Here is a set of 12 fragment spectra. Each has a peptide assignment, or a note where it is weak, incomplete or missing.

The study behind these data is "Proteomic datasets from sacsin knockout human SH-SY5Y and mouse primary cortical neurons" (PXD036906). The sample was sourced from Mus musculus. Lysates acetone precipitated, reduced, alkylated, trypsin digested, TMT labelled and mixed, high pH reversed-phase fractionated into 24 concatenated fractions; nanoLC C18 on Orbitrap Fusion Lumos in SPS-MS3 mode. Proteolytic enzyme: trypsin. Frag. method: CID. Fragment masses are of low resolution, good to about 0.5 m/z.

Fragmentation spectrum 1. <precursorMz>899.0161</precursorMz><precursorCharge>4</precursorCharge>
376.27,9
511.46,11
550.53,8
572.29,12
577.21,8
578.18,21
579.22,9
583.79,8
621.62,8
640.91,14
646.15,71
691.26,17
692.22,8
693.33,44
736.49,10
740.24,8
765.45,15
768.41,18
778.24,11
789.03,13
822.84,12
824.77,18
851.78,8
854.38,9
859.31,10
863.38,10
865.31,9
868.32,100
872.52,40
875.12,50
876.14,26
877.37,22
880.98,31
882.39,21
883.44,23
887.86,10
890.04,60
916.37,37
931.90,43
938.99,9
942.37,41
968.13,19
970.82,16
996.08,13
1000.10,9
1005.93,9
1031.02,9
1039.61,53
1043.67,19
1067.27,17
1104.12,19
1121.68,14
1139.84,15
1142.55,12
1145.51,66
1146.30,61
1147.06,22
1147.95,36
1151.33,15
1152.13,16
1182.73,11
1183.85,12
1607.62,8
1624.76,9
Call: [+229.1629]-YANLSSSSSTASESQLTK[+229.1629]PGVIRPVPVK[+229.1629] with an M+2 precursor (99%)
Mods: a TMT 6/10/11-plex tag on the N-terminus, a TMT 6/10/11-plex tag on K18 and a TMT 6/10/11-plex tag on K28 | Explained intensity: 32% | Protein: Muscular LMNA-interacting protein (Mlip, Q5FW52)
Interpreted peaks:
  376.27 y(1)
  572.29 y(3)
  768.41 y(5)
  646.15 y(10)^2
  824.77 y(11)^2
  875.12 y(12)^2
  931.90 y(13)^2
  996.08 y(14)^2
  1104.12 y(16)^2
  765.45 y(17)^3
  1182.73 y(18)^2
  789.03 y(18)^3
  851.78 y(20)^3
  578.18 b(3)
  691.26 b(4)
  778.24 b(5)
  1151.33 b(18)^2
  550.53 a(3)
  693.33 y(15)^3 or b(12)^2
  865.31 b(6) or b(15)^2
  579.22 b(3)+i
  692.22 b(4)+i

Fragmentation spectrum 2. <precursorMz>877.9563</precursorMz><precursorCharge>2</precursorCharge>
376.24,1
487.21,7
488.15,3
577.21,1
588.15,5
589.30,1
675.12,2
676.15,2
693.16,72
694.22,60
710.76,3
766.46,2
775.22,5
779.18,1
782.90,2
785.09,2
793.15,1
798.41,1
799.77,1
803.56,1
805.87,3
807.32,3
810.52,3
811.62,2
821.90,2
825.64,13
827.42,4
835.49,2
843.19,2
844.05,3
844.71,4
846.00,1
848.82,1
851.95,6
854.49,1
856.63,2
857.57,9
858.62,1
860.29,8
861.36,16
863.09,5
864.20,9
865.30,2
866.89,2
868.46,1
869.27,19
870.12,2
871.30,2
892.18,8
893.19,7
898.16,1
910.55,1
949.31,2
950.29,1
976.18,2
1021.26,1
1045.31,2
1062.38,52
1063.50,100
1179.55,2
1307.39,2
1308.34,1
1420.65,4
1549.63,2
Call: [+229.1629]-EFADSLGIPFLETS (70%)
Interpreted peaks:
  693.16 y(6)
  1063.50 y(10)
  892.18 b(6)
  1062.38 b(8)
  864.20 a(6)

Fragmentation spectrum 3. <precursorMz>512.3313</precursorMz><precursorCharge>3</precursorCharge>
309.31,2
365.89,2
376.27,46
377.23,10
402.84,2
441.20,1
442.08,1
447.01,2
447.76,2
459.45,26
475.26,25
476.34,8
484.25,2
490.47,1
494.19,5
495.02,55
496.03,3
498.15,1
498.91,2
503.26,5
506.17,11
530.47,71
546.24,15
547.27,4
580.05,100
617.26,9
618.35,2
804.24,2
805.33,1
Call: [+229.1629]-GLLQYLAAVK[+229.1629] with an M+1 precursor (99%)
Mods: a TMT 6/10/11-plex tag on the N-terminus and a TMT 6/10/11-plex tag on K10 | Explained intensity: 93% | Protein: Cytosolic carboxypeptidase 1 (Agtpbp1, Q641K1)
Interpreted peaks:
  376.27 y(1)
  475.26 y(2)
  546.24 y(3)
  617.26 y(4)
  365.89 y(5)^2
  402.84 b(5)^2
  459.45 b(6)^2
  495.02 b(7)^2
  530.47 b(8)^2
  580.05 b(9)^2
  506.17 parent-H2O^3
  377.23 y(1)+i
  476.34 y(2)+i
  547.27 y(3)+i
  618.35 y(4)+i

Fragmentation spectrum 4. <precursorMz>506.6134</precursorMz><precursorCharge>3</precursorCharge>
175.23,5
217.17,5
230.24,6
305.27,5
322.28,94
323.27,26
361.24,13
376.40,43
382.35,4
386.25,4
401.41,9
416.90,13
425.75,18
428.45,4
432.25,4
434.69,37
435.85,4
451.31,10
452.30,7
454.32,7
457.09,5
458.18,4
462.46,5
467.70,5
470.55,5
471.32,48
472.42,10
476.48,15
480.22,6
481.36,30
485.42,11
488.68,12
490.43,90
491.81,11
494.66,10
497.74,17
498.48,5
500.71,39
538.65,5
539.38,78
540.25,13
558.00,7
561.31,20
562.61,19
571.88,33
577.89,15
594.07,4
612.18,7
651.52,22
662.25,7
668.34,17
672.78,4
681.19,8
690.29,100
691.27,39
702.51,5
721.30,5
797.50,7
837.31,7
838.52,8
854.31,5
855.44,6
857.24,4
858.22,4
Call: TDFK[+229.1629]EEYK[+229.1629] (99%)
Mods: a TMT 6/10/11-plex tag on K4 and a TMT 6/10/11-plex tag on K8 | Error: +0.3 ppm | Explained intensity: 44% | Protein: Protein piccolo (Pclo, Q9QYX7)
Interpreted peaks:
  376.40 y(1)
  539.38 y(2)
  668.34 y(3)
  797.50 y(4)
  577.89 y(5)^2
  651.52 y(6)^2
  434.69 y(6)^3
  217.17 b(2)
  721.30 b(4)
  361.24 b(4)^2
  425.75 b(5)^2
  490.43 b(6)^2
  571.88 b(7)^2
  416.90 b(5)-H2O^2
  481.36 b(6)-H2O^2
  500.71 parent-H2O^3
  540.25 y(2)+i

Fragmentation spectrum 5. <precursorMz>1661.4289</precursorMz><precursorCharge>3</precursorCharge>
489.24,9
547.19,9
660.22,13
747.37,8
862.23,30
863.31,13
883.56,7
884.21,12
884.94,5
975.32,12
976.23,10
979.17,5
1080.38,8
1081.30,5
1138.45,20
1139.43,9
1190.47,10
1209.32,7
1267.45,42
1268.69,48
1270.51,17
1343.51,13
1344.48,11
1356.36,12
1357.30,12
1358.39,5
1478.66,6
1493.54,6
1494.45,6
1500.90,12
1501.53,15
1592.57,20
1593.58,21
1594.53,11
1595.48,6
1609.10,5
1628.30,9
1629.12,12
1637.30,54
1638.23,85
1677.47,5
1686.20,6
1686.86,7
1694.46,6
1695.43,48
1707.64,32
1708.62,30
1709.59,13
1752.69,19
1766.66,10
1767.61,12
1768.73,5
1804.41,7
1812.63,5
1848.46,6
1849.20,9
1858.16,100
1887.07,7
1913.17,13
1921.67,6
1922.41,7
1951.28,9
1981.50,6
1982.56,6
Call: [+229.1629]-FVAISDLYEPIDDGSESQVFC[+57.0215]SC[+57.0215]SYDATTHFETTC[+57.0215]NDIK[+229.1629] with an M+2 precursor (90%); else [+229.1629]-FVAISDLYEPIDDGSESQVFC[+57.0215]SC[+57.0215]SYDATTHFETTC[+57.0215]N[+0.9840]DIK[+229.1629] with an M+1 precursor (5%)
Either deamidation, or the instrument picked a heavier isotope.
Mods: a TMT 6/10/11-plex tag on the N-terminus, carbamidomethylation on C21, carbamidomethylation on C23, carbamidomethylation on C35 and a TMT 6/10/11-plex tag on K39 | Explained intensity: 59% | Protein: Rab GDP dissociation inhibitor alpha (Gdi1, P50396)
Interpreted peaks (first sequence):
  489.24 y(2)
  979.17 y(6)
  1080.38 y(7)
  1209.32 y(8)
  1356.36 y(9)
  1493.54 y(10)
  1594.53 y(11)
  1695.43 y(12)
  1766.66 y(13)
  884.21 y(13)^2
  1270.51 y(19)^2
  1343.51 y(20)^2
  1500.90 y(23)^2
  1637.30 y(26)^2
  1694.46 y(27)^2
  1752.69 y(28)^2
  1921.67 y(31)^2
  1478.66 y(36)^3
  547.19 b(3)
  660.22 b(4)
  862.23 b(6)
  975.32 b(7)
  1138.45 b(8)
  1267.45 b(9)
  1592.57 b(12)
  1707.64 b(13)
  1812.63 b(30)^2
  1951.28 b(32)^2
  747.37 y(10)^2 or b(5)
  1913.17 y(31)-NH3^2 or y(31)-H2O^2
  863.31 b(6)+i
  1081.30 y(7)+i
  1139.43 b(8)+i
  1357.30 y(9)+i
  1494.45 y(10)+i
  1593.58 b(12)+i
  1595.48 y(11)+i
  1708.62 b(13)+i
  1767.61 y(13)+i

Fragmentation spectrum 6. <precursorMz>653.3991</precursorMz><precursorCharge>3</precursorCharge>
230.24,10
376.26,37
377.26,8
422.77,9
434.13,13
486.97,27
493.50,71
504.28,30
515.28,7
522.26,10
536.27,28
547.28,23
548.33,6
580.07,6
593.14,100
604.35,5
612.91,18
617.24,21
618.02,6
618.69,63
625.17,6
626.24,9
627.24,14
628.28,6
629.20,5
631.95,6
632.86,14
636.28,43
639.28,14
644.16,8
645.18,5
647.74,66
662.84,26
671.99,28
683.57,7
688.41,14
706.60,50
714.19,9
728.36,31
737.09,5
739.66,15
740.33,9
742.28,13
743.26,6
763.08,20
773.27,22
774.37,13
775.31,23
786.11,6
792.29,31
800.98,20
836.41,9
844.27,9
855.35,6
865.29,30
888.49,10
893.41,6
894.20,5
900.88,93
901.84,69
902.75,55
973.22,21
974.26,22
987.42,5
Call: [+229.1629]-GFLPEAELLNLRK[+229.1629] (99%)
Mods: a TMT 6/10/11-plex tag on the N-terminus and a TMT 6/10/11-plex tag on K13 | Error: -0.6 ppm | Explained intensity: 33% | Protein: Transketolase (Tkt, P40142)
Interpreted peaks:
  376.26 y(1)
  493.50 y(6)^2
  593.14 y(8)^2
  706.60 y(10)^2
  763.08 y(11)^2
  836.41 y(12)^2
  434.13 b(2)
  547.28 b(3)
  644.16 b(4)
  773.27 b(5)
  844.27 b(6)
  422.77 b(6)^2
  714.19 b(11)^2
  792.29 b(12)^2
  515.28 y(2)-NH3
  626.24 b(4)-H2O
  377.26 y(1)+i
  548.33 b(3)+i
  774.37 b(5)+i

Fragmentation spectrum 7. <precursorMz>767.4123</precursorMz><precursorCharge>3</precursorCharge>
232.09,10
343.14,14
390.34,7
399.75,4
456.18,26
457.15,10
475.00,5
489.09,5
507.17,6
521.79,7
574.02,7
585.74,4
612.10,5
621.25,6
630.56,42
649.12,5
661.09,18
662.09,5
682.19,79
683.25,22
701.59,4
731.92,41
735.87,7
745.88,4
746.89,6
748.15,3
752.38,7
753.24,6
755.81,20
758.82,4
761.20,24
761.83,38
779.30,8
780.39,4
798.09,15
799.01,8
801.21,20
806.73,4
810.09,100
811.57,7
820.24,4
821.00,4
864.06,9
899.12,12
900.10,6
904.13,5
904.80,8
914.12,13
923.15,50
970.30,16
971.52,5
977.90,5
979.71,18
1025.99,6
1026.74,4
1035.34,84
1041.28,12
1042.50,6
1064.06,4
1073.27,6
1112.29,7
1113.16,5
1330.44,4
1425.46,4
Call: [+229.1629]-LLPEPPPSQAAATHSVQN[+0.9840]GR (95%)
Mods: a TMT 6/10/11-plex tag on the N-terminus and deamidation on N18 | Error: +1.2 ppm | Explained intensity: 68% | Protein: RELT-like protein 2 (Rell2, Q8BRJ3)
Interpreted peaks:
  232.09 y(2)
  475.00 y(4)
  574.02 y(5)
  661.09 y(6)
  798.09 y(7)
  899.12 y(8)
  970.30 y(9)
  1041.28 y(10)
  1112.29 y(11)
  810.09 y(16)^2
  923.15 y(18)^2
  979.71 y(19)^2
  343.14 b(1)
  456.18 b(2)
  682.19 b(4)
  779.30 b(5)
  630.56 b(10)^2
  1330.44 b(11)
  820.24 b(14)^2
  864.06 b(15)^2
  1035.34 b(18)^2
  801.21 y(16)-NH3^2 or y(16)-H2O^2
  457.15 b(2)+i
  662.09 y(6)+i
  683.25 b(4)+i
  780.39 b(5)+i
  799.01 y(7)+i
  900.10 y(8)+i
  1113.16 y(11)+i

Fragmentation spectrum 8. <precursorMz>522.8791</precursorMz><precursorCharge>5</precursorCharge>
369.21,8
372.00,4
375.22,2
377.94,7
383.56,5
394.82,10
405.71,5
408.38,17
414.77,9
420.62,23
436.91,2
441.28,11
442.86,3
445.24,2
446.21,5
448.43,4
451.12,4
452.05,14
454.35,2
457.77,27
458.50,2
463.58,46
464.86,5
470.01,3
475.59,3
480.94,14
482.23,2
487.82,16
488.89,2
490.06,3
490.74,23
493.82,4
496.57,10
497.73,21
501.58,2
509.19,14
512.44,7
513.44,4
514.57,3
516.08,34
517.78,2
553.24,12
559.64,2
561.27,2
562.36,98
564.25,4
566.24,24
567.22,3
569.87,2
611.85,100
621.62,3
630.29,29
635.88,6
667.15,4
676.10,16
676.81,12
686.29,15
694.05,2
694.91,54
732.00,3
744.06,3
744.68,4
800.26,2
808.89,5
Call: [+229.1629]-SNK[+229.1629]N[+0.9840]GGNQEVEIAHC[+57.0215]HK[+229.1629] (90%); else [+229.1629]-SN[+0.9840]K[+229.1629]NGGNQEVEIAHC[+57.0215]HK[+229.1629] (5%)
The site of the modification is ambiguous.
Mods: a TMT 6/10/11-plex tag on the N-terminus, a TMT 6/10/11-plex tag on K3, deamidation on N4, carbamidomethylation on C15 and a TMT 6/10/11-plex tag on K17 | Error: +0.1 ppm | Explained intensity: 49% | Protein: cAMP-dependent protein kinase type II-alpha regulatory subunit (Prkar2a, P12367)
Interpreted peaks (first sequence):
  441.28 y(5)^2
  497.73 y(6)^2
  562.36 y(7)^2
  611.85 y(8)^2
  408.38 y(8)^3
  676.81 y(9)^2
  394.82 b(3)^2
  480.94 b(5)^2
  566.24 b(7)^2
  630.29 b(8)^2
  694.91 b(9)^2

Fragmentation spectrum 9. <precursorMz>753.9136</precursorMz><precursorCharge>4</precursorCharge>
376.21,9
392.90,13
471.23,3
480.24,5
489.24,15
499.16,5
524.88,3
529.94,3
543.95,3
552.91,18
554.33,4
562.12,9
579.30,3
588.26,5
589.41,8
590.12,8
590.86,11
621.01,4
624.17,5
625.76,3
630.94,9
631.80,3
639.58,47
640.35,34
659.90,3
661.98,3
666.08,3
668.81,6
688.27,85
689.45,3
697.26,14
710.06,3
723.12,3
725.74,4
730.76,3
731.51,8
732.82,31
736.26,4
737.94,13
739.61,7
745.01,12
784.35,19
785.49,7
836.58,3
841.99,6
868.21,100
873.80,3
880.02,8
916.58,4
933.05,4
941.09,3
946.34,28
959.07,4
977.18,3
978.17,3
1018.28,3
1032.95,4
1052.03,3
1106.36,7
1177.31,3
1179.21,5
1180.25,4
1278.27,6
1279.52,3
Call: [+229.1629]-GVISDGNSYGVPDDLLYSFPVVIK[+229.1629] (90%)
Mods: a TMT 6/10/11-plex tag on the N-terminus and a TMT 6/10/11-plex tag on K24 | Error: -0.3 ppm | Explained intensity: 44% | Protein: Malate dehydrogenase, cytoplasmic (Mdh1, P14152)
Interpreted peaks:
  376.21 y(1)
  489.24 y(2)
  588.26 y(3)
  784.35 y(5)
  392.90 y(5)^2
  868.21 y(13)^2
  946.34 y(15)^2
  499.16 b(3)
  590.12 b(10)^2
  688.27 b(12)^2
  916.58 b(16)^2
  785.49 y(5)+i

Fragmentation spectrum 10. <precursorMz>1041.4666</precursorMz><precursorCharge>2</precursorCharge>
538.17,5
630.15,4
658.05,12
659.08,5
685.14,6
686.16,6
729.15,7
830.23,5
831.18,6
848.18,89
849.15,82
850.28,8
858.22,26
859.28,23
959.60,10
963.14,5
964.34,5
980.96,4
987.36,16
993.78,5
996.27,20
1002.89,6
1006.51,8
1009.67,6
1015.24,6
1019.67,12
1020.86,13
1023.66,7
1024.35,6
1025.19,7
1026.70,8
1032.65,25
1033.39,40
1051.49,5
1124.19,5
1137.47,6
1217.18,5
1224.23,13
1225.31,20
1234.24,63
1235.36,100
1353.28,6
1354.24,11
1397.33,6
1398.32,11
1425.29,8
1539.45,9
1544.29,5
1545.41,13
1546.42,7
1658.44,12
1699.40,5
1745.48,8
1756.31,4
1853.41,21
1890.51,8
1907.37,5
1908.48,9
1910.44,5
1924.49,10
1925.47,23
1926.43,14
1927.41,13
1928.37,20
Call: [+229.1629]-PGC[+57.0215]NAETC[+57.0215]DYFLSYR (99%)
Mods: a TMT 6/10/11-plex tag on the N-terminus, carbamidomethylation on C3 and carbamidomethylation on C8 | Error: +0.0 ppm | Explained intensity: 33% | Protein: DOMON domain-containing protein FRRS1L (Frrs1l, B1AXV0)
Interpreted peaks:
  538.17 y(4)
  685.14 y(5)
  848.18 y(6)
  963.14 y(7)
  1224.23 y(9)
  1353.28 y(10)
  658.05 b(4)
  729.15 b(5)
  858.22 b(6)
  1234.24 b(9)
  1397.33 b(10)
  1544.29 b(11)
  831.18 y(6)-NH3
  1217.18 b(9)-NH3
  1890.51 b(14)-NH3
  630.15 a(4)
  1033.39 parent-NH3^2
  659.08 b(4)+i

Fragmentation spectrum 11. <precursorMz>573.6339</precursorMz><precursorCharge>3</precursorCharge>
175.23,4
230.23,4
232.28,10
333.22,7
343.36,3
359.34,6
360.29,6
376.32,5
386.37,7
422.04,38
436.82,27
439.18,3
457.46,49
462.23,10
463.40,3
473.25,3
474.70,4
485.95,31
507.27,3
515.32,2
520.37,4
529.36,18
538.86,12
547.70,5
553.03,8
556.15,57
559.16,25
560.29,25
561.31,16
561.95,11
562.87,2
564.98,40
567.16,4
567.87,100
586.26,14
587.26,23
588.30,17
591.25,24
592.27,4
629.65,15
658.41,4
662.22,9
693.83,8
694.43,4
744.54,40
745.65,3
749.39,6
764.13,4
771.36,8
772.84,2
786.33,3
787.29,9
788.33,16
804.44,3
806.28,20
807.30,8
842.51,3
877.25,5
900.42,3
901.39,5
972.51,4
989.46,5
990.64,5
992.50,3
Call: [+229.1629]-AASAAGLAAGSAEETGR (99%)
Mods: a TMT 6/10/11-plex tag on the N-terminus | Error: +0.1 ppm | Explained intensity: 68% | Protein: LanC-like protein 2 (Lancl2, Q9JJK2)
Interpreted peaks:
  175.23 y(1)
  232.28 y(2)
  333.22 y(3)
  462.23 y(4)
  591.25 y(5)
  662.22 y(6)
  749.39 y(7)
  806.28 y(8)
  877.25 y(9)
  439.18 y(9)^2
  474.70 y(10)^2
  658.41 b(6)
  771.36 b(7)
  842.51 b(8)
  422.04 b(8)^2
  457.46 b(9)^2
  485.95 b(10)^2
  529.36 b(11)^2
  564.98 b(12)^2
  629.65 b(13)^2
  693.83 b(14)^2
  744.54 b(15)^2
  772.84 b(16)^2
  788.33 y(8)-H2O
  586.26 y(13)-H2O^2
  556.15 b(12)-H2O^2
  567.87 parent-H2O^3
  463.40 y(4)+i
  592.27 y(5)+i
  807.30 y(8)+i

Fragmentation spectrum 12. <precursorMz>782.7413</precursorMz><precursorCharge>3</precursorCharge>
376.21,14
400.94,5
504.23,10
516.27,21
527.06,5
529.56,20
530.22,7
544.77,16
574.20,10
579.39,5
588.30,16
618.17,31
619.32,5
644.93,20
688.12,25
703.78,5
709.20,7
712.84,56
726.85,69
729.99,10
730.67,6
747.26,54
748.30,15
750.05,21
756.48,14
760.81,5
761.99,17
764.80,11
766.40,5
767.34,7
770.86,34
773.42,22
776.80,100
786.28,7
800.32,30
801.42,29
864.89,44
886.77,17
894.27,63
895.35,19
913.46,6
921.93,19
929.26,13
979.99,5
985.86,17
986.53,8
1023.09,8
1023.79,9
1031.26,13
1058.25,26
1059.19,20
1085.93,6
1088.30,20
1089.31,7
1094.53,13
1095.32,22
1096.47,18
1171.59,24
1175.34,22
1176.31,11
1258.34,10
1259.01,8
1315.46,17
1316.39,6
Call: [+229.1629]-ASGEGGLQELSGHFENQK[+229.1629] (99%)
Mods: a TMT 6/10/11-plex tag on the N-terminus and a TMT 6/10/11-plex tag on K18 | Error: +0.1 ppm | Explained intensity: 70% | Protein: Drebrin (Dbn1, Q9QXS6)
Interpreted peaks:
  376.21 y(1)
  504.23 y(2)
  618.17 y(3)
  747.26 y(4)
  894.27 y(5)
  1031.26 y(6)
  1088.30 y(7)
  544.77 y(7)^2
  1175.34 y(8)
  588.30 y(8)^2
  644.93 y(9)^2
  709.20 y(10)^2
  773.42 y(11)^2
  886.77 y(14)^2
  979.99 y(16)^2
  1023.79 y(17)^2
  574.20 b(4)
  688.12 b(6)
  929.26 b(8)
  1058.25 b(9)
  529.56 b(9)^2
  1171.59 b(10)
  1258.34 b(11)
  1315.46 b(12)
  726.85 b(13)^2
  800.32 b(14)^2
  864.89 b(15)^2
  921.93 b(16)^2
  985.86 b(17)^2
  776.80 parent-H2O^3
  619.32 y(3)+i
  748.30 y(4)+i
  895.35 y(5)+i
  1059.19 b(9)+i
  1089.31 y(7)+i
  1176.31 y(8)+i
  1316.39 b(12)+i